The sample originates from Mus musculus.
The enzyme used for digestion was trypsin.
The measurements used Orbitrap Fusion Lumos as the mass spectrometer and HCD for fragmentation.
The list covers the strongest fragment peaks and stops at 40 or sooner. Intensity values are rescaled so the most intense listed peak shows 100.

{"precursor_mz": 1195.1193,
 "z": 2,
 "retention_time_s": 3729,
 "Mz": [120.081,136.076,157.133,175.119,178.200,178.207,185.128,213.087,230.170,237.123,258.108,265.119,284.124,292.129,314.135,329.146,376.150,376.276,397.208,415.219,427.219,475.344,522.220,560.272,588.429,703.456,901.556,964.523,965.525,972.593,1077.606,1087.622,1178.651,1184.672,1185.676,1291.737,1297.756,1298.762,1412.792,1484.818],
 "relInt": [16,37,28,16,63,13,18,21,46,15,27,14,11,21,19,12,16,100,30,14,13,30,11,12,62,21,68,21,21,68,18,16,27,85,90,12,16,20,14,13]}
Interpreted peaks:
376.276: y1 +K(tmt)
475.344: y2 +V
588.429: y3 +L
703.456: y4 +D
901.556: y6 +PT
972.593: y7 +A
1087.622: y8 +D
1184.672: y9 +P
1297.756: y10 +L
1412.792: y11 +D
185.128: b2 +AI
415.219: b4 +ET
397.208: b4-H2O
560.272: b5-H2O
157.133: a2
213.087: int(PD)
237.123: int(TY-CO)
258.108: int(QE)
265.119: int(TY)
284.124: int(PDA)
292.129: int(YQ)
314.135: int(PTD)
329.146: int(QEA)
427.219: int(PTDL)
522.220: int(ETYQ)
136.076: Y immonium
230.170: cleaved tag
1185.676: y9 M+1
1298.762: y10 M+1
Top hit: AIETYQEAADLPDAPTDLVK(tmt) (prob. 99%)
Formula: C103[13C]4H170N23[15N]O37
Precursor error: -1.0 ppm
Bond coverage: 12 of 19
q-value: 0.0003
Source protein: Aspartyl/asparaginyl beta-hydroxylase (Asph, Q8BSY0)
Order taken from the database: A1-I2, E3-T4, Y5-A9, P15-T16